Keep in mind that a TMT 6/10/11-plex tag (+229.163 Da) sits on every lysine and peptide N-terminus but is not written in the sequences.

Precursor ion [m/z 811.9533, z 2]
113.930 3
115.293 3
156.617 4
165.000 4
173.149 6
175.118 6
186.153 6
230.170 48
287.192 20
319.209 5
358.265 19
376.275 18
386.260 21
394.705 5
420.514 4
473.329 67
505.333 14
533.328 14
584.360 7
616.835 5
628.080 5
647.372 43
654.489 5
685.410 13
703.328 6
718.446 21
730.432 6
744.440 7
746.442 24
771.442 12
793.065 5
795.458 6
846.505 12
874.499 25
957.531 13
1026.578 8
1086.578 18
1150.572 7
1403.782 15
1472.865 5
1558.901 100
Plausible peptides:
1. GVFNVQM[Oxidation]EPK - 99%
Precursor mass error: +1.0 ppm
Bonds covered: 8 of 9
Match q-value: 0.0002
Source protein: Eukaryotic translation initiation factor 2 subunit 1 (EIF2S1, A0A8C0NPW2)
Residues: 267-276
Measured neutral mass: 1621.892 Da
Marked peaks: {"376.275": "y1+", "473.329": "y2+", "287.192": "b1+", "386.260": "b2+", "533.328": "b3+", "647.372": "b4+", "746.442": "b5+", "874.499": "b6+", "1150.572": "b8+", "584.360": "y3-H2O+", "685.410": "y4-CH4SO+", "1026.578": "y7-CH4SO+", "957.531": "b7-CH4SO+", "1086.578": "b8-CH4SO+", "358.265": "a2+", "505.333": "a3+", "718.446": "a5+", "846.505": "a6+", "230.170": "cleaved tag"}

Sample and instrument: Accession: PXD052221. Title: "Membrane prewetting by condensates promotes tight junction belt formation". The biological material was derived from Canis lupus familiaris. Sample conditions: strain: MDCK-II. Protein digestion was performed with trypsin. Run on Orbitrap Fusion Lumos.